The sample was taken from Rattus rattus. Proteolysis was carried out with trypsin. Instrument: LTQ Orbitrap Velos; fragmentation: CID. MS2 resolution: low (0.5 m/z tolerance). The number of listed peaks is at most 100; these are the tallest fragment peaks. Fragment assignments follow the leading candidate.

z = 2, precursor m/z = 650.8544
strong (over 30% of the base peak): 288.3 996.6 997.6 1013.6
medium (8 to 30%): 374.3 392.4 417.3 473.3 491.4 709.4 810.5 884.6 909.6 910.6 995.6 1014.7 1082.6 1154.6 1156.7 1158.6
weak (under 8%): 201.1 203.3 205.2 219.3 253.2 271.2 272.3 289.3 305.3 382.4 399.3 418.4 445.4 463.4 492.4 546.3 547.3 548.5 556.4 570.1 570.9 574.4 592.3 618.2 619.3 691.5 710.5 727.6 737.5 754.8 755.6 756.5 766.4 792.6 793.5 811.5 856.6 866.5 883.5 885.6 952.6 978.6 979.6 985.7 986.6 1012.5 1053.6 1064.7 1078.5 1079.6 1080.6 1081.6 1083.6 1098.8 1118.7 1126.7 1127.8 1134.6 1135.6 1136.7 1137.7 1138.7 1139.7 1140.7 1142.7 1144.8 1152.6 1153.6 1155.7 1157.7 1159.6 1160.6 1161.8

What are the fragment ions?
y2-NH3 271.2; y2 288.3; b1 392.4; y3-H2O 399.3; y3 417.3; y3 M+1 418.4; a2 463.4; b2-H2O 473.3; b2 491.4; b2 M+1 492.4; y4 546.3; y4 M+1 547.3; b3-H2O 574.4; y5 709.4; y5 M+1 710.5; b4-H2O 737.5; b4 755.6; b4 M+1 756.5; y6 810.5; y6 M+1 811.5; a5 856.6; b5-H2O 866.5; b5 884.6; b5 M+1 885.6; y7 909.6; y7 M+1 910.6; b6-H2O 995.6; b6 1013.6; b6 M+1 1014.7; b7 1126.7; b7 M+1 1127.8

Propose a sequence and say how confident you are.
(+304.21)-SVTYEELR (secure, 99%)

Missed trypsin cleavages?
Zero missed sites.

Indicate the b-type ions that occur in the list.
b1, b2, b4, b5, b6 and b7.